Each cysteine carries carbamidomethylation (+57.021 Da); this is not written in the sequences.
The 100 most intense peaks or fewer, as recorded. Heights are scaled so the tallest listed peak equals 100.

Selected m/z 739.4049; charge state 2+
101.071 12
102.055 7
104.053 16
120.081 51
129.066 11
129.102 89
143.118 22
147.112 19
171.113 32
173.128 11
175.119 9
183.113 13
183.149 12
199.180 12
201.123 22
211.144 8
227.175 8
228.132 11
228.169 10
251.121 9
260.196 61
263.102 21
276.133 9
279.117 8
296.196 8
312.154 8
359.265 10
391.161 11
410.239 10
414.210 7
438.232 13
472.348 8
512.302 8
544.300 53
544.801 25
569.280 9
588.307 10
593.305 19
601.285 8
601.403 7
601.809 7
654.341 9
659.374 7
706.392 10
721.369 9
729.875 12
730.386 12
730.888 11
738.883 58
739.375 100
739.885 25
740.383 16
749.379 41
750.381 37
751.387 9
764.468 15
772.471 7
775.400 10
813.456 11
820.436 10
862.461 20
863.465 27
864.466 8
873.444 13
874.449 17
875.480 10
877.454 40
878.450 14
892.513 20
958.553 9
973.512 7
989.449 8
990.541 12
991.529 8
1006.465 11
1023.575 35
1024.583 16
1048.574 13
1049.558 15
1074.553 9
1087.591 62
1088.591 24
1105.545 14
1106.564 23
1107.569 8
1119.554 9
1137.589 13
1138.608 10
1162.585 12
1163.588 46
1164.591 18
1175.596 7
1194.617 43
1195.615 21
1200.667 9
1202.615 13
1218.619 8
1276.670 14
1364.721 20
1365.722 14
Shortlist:
- IGLGNMQYELVKI | near certain
Molecular formula: C67H112N16O19S
Monoisotopic mass: 1476.8010 Da
Intensity explained: 21%
Cleavages seen: 8 of 12
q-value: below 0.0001
Order not shown by the fragments: N5-M6, Q7-E9, K12-I13
Identified fragments: imm. Q at 101.071, imm. E at 102.055, imm. M at 104.053, a_2 at 143.118, b_2 at 171.113, internal GLG at 228.132, y_2 at 260.196, y_3 at 359.265, b_5-NH3 at 438.232, y_4 at 472.348, b_6-NH3 at 569.280, y_7-NH3 at 875.480, y_7 at 892.513, b_9-NH3 at 989.449, b_9 at 1006.465, b_10 at 1119.554, y_9 at 1137.589, y_10 at 1194.617, y_10 13C at 1195.615, b_11 at 1218.619, y_12 at 1364.721, y_12 13C at 1365.722
Probably mixed in: GAFDPLGNLTLM(+15.99)GR [z=2] - b_2 at 129.066, y_1 at 175.119, b_3 at 276.133, b_4 at 391.161, y_5 at 593.305, y_6 at 706.392, y_7 at 820.436, y_8 at 877.454, y_9 at 990.541, y_10 at 1087.591, y_11 at 1202.615

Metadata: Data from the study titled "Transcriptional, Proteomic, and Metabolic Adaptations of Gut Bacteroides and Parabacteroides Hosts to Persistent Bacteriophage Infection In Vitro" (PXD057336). Protease for the digest: trypsin. Peptides were fragmented with HCD and the spectra were recorded on Orbitrap Exploris 480.